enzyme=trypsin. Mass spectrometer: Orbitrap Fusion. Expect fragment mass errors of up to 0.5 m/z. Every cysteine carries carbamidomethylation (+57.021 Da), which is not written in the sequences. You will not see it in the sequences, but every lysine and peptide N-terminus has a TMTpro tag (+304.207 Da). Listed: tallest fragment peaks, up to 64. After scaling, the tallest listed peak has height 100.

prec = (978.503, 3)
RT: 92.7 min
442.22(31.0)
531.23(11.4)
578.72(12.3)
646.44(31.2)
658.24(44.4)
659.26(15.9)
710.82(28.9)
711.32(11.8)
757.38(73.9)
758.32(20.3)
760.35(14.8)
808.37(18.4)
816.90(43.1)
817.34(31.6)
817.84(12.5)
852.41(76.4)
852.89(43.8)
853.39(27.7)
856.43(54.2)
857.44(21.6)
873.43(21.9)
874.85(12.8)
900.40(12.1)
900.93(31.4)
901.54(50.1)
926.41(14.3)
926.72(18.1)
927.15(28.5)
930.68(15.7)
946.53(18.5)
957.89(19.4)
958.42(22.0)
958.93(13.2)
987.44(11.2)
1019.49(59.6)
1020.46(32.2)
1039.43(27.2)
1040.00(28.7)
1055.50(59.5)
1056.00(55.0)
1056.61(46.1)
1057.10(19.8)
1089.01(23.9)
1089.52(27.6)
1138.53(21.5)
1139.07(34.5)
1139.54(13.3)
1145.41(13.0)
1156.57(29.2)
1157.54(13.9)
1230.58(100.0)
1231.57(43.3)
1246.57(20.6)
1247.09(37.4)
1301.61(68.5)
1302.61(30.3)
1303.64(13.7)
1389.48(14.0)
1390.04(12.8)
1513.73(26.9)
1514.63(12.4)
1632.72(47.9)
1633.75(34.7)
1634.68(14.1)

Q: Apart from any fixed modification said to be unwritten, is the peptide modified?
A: No modifications to list.

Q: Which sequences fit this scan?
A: LLDNLNQDAPDTYHYVVSEPLGR
Estimated probability: 0.99

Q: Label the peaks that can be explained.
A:
- b8, 1230.58
- y15(2+), 852.41
- y7, 757.38
- b9, 1301.61
- y9, 1019.49
- y8, 856.43
- y14, 1632.72
- y6, 658.24
- b8 13C, 1231.57
- y14(2+), 816.90
- b19(2+), 1247.09
- y14 13C, 1633.75
- b17(2+), 1139.07
- y9 13C, 1020.46
- b3, 646.44
- y4, 442.22
- b9 13C, 1302.61
- y10, 1156.57
- y12(2+), 710.82
- b15(2+), 1040.00
- b16(2+), 1089.52
- b11, 1513.73
- b14(2+), 958.42
- b5, 873.43
- y8 13C, 857.44
- y7 13C, 758.32
- y6 13C, 659.26
- b4, 760.35
- y10 13C, 1157.54
- b11 13C, 1514.63
- y10(2+), 578.72
- b2, 531.23
- b6, 987.44

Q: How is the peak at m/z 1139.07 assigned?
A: m/z 1139.07 is identified as b17(2+), representing the first 17 residues (LLDNLNQDAPDTYHYVV), charge 2+.